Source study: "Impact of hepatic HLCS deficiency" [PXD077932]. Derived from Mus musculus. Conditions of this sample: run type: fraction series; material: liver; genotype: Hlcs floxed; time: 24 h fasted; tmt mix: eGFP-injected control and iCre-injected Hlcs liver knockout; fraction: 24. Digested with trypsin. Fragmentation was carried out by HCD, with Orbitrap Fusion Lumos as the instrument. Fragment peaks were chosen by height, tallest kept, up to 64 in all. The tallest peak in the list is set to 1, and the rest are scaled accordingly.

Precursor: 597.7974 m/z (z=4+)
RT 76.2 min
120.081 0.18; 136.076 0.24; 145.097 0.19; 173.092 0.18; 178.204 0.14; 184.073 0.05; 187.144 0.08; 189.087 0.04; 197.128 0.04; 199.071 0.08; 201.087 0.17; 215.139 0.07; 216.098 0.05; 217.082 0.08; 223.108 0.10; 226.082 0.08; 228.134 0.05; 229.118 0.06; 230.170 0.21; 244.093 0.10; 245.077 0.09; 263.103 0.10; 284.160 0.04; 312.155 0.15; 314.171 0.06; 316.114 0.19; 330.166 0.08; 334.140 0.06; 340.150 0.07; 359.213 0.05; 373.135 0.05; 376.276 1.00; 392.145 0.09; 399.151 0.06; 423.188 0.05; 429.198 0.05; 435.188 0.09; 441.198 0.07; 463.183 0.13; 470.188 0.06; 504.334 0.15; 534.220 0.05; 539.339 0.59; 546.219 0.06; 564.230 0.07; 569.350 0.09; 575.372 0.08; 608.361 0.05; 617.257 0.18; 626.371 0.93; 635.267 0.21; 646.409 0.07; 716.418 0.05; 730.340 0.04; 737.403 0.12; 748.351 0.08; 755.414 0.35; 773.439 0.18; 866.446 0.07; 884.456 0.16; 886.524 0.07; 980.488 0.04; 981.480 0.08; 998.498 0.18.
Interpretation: TAFDEAIAELDTLNEESYK(tmt), 0.99
Mods: a TMT 6/10/11-plex tag on K19; Formula: C102[13C]4H163N22[15N]O39; Monoisotopic mass: 2387.1583 Da; Intensity explained: 84%; Bond coverage: 11 of 18; Protein's organism: Mus musculus
Annotation: 376.276 is y1 | 539.339 is y2 | 626.371 is y3 | 755.414 is y4 | 884.456 is y5 | 998.498 is y6 | 173.092 is b2 | 435.188 is b4 | 564.230 is b5 | 635.267 is b6 | 748.351 is b7 | 608.361 is y3-H2O | 737.403 is y4-H2O | 866.446 is y5-H2O | 980.488 is y6-H2O | 981.480 is y6-NH3 | 546.219 is b5-H2O | 617.257 is b6-H2O | 730.340 is b7-H2O | 145.097 is a2 | 187.144 is int TL-CO | 189.087 is int DT-CO | 197.128 is int TL-H2O | 199.071 is int DT-H2O | 201.087 is int EA | 215.139 is int TL | 216.098 is int NE-CO | 217.082 is int DT | 226.082 is int NE-H2O | 228.134 is int LN | 229.118 is int LD | 244.093 is int NE | 245.077 is int DE | 263.103 is int FD | 312.155 is int LDT-H2O | 314.171 is int EAI | 316.114 is int DEA | 330.166 is int LDT | 334.140 is int AFD | 373.135 is int NEE | 392.145 is int FDE | 429.198 is int DEAI | 463.183 is int AFDE | 120.081 is Imm-F | 136.076 is Imm-Y | 230.170 is tag ion